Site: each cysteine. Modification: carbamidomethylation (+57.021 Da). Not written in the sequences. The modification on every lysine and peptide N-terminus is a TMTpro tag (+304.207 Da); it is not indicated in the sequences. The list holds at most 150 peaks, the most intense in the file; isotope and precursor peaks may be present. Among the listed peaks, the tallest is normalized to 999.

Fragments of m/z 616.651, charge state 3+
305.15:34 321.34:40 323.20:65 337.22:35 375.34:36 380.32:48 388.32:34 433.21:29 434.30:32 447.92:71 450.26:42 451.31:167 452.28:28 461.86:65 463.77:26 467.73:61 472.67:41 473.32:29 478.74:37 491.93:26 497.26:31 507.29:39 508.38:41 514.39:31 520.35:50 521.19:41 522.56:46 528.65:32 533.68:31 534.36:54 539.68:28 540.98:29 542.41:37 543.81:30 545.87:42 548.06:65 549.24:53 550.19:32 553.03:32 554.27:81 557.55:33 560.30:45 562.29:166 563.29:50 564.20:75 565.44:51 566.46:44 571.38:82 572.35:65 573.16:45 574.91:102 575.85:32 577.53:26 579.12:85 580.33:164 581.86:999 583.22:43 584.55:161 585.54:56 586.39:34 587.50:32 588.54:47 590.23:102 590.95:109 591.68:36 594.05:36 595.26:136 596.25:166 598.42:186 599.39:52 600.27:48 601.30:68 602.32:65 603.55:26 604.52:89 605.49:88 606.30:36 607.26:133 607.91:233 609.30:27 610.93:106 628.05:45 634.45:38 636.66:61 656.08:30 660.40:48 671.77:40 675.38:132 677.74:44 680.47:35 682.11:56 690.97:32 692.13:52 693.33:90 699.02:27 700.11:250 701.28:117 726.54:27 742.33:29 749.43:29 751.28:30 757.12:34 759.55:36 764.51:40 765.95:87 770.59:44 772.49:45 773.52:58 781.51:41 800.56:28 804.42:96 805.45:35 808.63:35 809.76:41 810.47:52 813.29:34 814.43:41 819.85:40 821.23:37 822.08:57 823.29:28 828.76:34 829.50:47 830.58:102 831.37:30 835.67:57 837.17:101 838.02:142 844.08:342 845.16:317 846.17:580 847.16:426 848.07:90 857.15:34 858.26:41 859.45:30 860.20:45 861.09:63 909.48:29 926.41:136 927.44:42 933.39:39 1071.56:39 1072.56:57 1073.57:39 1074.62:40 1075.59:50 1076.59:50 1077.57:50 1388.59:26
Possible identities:
  RPSNYPESYFQR - good, 90%
Modifications: only the fixed ones
Formula: C77[13C]7H123N21[15N]2O24
Share of listed intensity explained: 9%
Protein: WASH complex subunit 5 (WASHC5, Q12768)
Protein's organism: Homo sapiens
Precursor neutral mass: 1846.931 Da
Order not fixed by the main ion series: R1-N4, P6-E7, S8-Y9, F10-R12
Peaks accounted for: 450.26 y_3+, 574.91 b_7++, 595.26 y_4-H2O+, 596.25 y_4-NH3+, 610.93 prec-H2O+++, 700.11 b_9++ or y_5+, 759.55 b_4+, 926.41 y_7+, 927.44 y_7+ 13C

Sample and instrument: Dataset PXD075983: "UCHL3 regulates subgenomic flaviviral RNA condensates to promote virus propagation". This sample is of Homo sapiens origin. Sample conditions: strain: HEK293; material: streptavidin pulldown of cell lysate; extract: biotinylated proteins (BASU proximity labelling, streptavidin enrichment); mixed conditions: ZIKV sfRNA-BoxB or control RNA motif, Zika virus or mock infection. Digestion of the proteins employed trypsin. Acquired on Q Exactive HF with CID. Fragment masses are of low resolution, good to about 0.5 m/z.